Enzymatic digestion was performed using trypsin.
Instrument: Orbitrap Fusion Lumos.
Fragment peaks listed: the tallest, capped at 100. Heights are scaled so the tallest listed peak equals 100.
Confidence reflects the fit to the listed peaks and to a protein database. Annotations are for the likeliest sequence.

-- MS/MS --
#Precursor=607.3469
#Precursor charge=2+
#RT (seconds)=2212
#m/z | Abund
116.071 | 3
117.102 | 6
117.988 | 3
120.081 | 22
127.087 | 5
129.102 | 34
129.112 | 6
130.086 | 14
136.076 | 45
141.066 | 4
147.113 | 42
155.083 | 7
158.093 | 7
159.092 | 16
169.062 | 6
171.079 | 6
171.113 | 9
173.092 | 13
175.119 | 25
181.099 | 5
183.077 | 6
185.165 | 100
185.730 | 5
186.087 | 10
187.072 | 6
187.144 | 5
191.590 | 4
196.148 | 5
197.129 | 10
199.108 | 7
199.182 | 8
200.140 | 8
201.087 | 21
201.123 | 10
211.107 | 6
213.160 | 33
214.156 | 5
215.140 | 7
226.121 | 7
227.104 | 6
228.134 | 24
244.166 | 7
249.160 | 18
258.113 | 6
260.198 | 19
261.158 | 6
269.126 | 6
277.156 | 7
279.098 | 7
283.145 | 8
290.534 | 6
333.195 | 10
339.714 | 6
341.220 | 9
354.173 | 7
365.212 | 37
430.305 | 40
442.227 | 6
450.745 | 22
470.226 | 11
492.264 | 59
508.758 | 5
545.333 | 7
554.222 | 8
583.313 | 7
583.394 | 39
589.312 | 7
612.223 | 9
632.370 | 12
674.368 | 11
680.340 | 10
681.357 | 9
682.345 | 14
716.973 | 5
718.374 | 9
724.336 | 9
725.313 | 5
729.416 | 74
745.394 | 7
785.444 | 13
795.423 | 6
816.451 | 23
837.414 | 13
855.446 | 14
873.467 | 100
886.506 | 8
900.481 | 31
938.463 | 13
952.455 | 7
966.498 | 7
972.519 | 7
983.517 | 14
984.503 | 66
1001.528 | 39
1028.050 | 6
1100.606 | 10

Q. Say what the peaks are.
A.
m/z 147.113: y1 +K
m/z 260.198: y2 +L
m/z 430.305: y4 +GL
m/z 545.333: y5 +D
m/z 632.370: y6 +S
m/z 729.416: y7 +P
m/z 365.212: y7++
m/z 816.451: y8 +S
m/z 873.467: y9 +G
m/z 1001.528: y10 +Q
m/z 1100.606: y11 +V
m/z 213.160: b2 +IV
m/z 341.220: b3 +Q
m/z 129.102: y1-H2O
m/z 130.086: y1-NH3
m/z 983.517: y10-H2O
m/z 984.503: y10-NH3
m/z 492.264: y10-H2O++
m/z 185.165: a2
m/z 158.093: int QG-CO
m/z 171.113: int GL
m/z 186.087: int QG
m/z 200.140: int VQ-CO
m/z 228.134: int VQ
m/z 470.226: int PSDGL
m/z 583.313: int PSDGLL

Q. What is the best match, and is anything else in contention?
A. {"IVQGSPSDGLLK": "99%"}

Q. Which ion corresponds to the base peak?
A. m/z 185.165 corresponds to a2, i.e. the first 2 residues (IV), charge 1+, minus CO.

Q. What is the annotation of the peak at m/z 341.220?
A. It is b3 at m/z 341.220: the first 3 residues (IVQ), charge 1+.

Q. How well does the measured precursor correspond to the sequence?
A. The calculated value is m/z 607.3430, and the resulting error is +6.5 ppm.